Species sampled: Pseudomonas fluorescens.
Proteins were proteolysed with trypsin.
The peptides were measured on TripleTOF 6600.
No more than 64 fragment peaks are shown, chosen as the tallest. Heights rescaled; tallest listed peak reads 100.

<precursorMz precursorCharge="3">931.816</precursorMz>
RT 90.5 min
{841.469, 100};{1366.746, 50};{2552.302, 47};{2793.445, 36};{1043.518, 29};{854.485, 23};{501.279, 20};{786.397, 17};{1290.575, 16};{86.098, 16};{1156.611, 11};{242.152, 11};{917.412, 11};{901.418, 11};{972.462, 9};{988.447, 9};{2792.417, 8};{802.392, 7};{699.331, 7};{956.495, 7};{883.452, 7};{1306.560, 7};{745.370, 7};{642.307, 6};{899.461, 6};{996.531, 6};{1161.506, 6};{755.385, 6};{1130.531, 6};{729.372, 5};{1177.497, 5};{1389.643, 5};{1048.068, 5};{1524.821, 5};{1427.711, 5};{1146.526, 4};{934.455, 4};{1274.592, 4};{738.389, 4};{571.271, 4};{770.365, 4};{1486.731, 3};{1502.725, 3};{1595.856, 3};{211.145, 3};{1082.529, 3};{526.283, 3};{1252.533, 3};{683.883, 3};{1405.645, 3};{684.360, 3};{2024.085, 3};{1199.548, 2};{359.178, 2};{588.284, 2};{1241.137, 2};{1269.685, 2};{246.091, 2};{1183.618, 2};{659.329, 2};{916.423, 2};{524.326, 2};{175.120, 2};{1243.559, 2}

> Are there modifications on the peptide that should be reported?
None.

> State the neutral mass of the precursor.
M = (m/z − 1.00728) × 3 = 2792.426 Da.

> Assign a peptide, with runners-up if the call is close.
LQAGDDVALISDAGTPLISDPGYHLVR, 99%

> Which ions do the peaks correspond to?
175.120: y1, 524.326: y4, 841.469: y7, 956.495: y8, 1043.518: y9, 1156.611: y10, 1269.685: y11, 1366.746: y12, 683.883: y12 2+, 1524.821: y14, 1595.856: y15, 899.461: y17 2+, 2024.085: y19, 1048.068: y20 2+, 1241.137: y24 2+, 2552.302: y25, 242.152: b2, 699.331: b7, 770.365: b8, 883.452: b9, 996.531: b10, 1427.711: b15, 2793.445: precursor, 211.145: internal PL, 86.098: Imm-L/I

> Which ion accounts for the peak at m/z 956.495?
The identity of the m/z 956.495 peak is y8: the last 8 residues (DPGYHLVR), charge 1+.

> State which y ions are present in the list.
y1, y4, y7, y8, y9, y10, y11, y12, y14, y15, y17, y19, y20, y24 and y25.